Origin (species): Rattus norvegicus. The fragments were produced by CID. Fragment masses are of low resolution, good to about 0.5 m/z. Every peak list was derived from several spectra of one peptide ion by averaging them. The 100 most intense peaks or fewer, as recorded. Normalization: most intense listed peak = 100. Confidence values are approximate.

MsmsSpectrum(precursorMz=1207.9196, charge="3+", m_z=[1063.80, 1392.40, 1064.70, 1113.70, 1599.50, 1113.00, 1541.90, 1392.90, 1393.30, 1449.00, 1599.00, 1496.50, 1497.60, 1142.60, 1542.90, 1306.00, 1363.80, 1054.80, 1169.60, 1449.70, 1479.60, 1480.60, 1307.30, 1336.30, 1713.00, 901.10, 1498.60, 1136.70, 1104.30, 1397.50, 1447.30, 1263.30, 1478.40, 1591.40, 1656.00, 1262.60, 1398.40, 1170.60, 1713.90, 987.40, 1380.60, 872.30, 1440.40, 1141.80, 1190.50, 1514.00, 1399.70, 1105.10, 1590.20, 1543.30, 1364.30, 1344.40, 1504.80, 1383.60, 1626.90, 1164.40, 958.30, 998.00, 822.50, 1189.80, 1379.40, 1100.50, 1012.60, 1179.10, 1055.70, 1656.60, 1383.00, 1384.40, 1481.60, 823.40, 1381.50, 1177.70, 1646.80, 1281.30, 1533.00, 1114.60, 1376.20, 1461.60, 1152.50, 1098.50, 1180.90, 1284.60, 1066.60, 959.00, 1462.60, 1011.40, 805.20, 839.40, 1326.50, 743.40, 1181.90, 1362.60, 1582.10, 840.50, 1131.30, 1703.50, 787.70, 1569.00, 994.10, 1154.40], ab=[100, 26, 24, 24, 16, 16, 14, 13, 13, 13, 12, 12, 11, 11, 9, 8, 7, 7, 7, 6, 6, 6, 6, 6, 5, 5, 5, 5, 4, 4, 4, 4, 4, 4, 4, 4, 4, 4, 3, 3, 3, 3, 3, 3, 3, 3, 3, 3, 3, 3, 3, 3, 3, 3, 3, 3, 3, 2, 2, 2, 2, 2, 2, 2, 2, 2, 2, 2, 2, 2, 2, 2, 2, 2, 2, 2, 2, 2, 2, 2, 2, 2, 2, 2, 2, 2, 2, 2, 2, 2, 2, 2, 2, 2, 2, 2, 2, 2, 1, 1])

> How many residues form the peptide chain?
Number of residues: 32.

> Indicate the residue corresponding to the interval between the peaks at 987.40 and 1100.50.
The gap is 113.10, which matches leucine or isoleucine (L/I), residue mass 113.08.

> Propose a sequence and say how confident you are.
VVNLNGELGDSWIVPLDNLTKEDLDEEEDTHL
Confidence in the match: 99%

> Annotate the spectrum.
1063.80: y18(2+), 1392.40: y24(2+), 1113.00: y19(2+), 1541.90: y27(2+), 1449.00: y25(2+), 1599.00: y28(2+), 1306.00: y22(2+), 1363.80: y23(2+), 1262.60: y21(2+), 987.40: y8, 872.30: y7, 1344.40: y11, 1626.90: b29(2+), 1100.50: y9

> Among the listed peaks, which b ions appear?
b29.